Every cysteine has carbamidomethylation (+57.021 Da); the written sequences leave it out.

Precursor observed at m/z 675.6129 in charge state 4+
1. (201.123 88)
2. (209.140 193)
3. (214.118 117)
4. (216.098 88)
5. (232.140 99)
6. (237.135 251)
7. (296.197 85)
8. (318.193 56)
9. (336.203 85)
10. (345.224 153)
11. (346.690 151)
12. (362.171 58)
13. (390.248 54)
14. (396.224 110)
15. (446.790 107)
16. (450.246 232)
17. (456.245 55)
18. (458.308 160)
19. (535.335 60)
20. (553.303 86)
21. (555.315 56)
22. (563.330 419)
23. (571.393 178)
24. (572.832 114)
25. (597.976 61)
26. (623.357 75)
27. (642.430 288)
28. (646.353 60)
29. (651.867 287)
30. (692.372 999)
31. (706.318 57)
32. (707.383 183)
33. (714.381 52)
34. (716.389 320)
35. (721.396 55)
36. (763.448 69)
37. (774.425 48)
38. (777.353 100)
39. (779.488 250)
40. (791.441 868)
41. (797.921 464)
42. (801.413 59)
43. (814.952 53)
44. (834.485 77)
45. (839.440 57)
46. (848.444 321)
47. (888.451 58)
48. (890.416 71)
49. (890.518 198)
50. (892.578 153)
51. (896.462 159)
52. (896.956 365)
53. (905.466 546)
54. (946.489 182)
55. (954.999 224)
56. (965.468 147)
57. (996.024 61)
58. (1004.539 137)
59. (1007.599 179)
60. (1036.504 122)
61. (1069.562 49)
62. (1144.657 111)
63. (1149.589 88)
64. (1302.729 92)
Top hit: HVVNLEVVNTYEGTHDIHALILGR (near certain)
Monoisotopic mass: 2698.4191 Da | Matched intensity: 85% | Bond coverage: 21 of 23 | Protein: glutaryl-CoA dehydrogenase (ETF) (gcdH, Q0K7X5) | Location: 365-388 | Species: Cupriavidus necator | Neutral mass: 2698.422 Da | Order taken from the database: H1-V2, G23-R24
Fragment assignments:
1. (201.123 88) = none
2. (209.140 193) = a2
3. (214.118 117) = internal VN
4. (216.098 88) = internal NT
5. (232.140 99) = y2
6. (237.135 251) = b2
7. (296.197 85) = none
8. (318.193 56) = b3-H2O
9. (336.203 85) = b3
10. (345.224 153) = y3
11. (346.690 151) = b6²⁺
12. (362.171 58) = none
13. (390.248 54) = y7²⁺
14. (396.224 110) = b7²⁺
15. (446.790 107) = y8²⁺
16. (450.246 232) = b4
17. (456.245 55) = internal VNLE
18. (458.308 160) = y4
19. (535.335 60) = a5
20. (553.303 86) = b10²⁺
21. (555.315 56) = none
22. (563.330 419) = b5
23. (571.393 178) = y5
24. (572.832 114) = y10²⁺
25. (597.976 61) = none
26. (623.357 75) = y11²⁺
27. (642.430 288) = y6
28. (646.353 60) = none
29. (651.867 287) = y12²⁺
30. (692.372 999) = b6
31. (706.318 57) = none
32. (707.383 183) = y13-H2O²⁺
33. (714.381 52) = none
34. (716.389 320) = y13²⁺
35. (721.396 55) = none
36. (763.448 69) = a7
37. (774.425 48) = none
38. (777.353 100) = none
39. (779.488 250) = y7
40. (791.441 868) = b7
41. (797.921 464) = y14²⁺
42. (801.413 59) = none
43. (814.952 53) = none
44. (834.485 77) = none
45. (839.440 57) = y15-H2O²⁺
46. (848.444 321) = y15²⁺
47. (888.451 58) = none
48. (890.416 71) = none
49. (890.518 198) = b8
50. (892.578 153) = y8
51. (896.462 159) = y16-H2O²⁺
52. (896.956 365) = y16-NH3²⁺
53. (905.466 546) = y16²⁺
54. (946.489 182) = y17-NH3²⁺
55. (954.999 224) = y17²⁺
56. (965.468 147) = none
57. (996.024 61) = y18-NH3²⁺
58. (1004.539 137) = none
59. (1007.599 179) = y9
60. (1036.504 122) = none
61. (1069.562 49) = none
62. (1144.657 111) = y10
63. (1149.589 88) = none
64. (1302.729 92) = y12

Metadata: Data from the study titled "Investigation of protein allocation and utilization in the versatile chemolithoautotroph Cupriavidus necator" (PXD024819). The specimen is from Cupriavidus necator H16. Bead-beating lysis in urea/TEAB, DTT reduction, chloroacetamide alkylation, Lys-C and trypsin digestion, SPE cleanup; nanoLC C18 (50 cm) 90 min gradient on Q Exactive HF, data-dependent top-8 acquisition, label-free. Recorded for this sample: strain: H16 (DSM 428); genome: GCA_000009285.2; material: whole cells; setting: chemostat steady state; medium: minimal medium, ammonium limitation (fructose carbon source); dilution rate: 0.20 per hour. Digested with trypsin. Acquired on Q Exactive HF with HCD.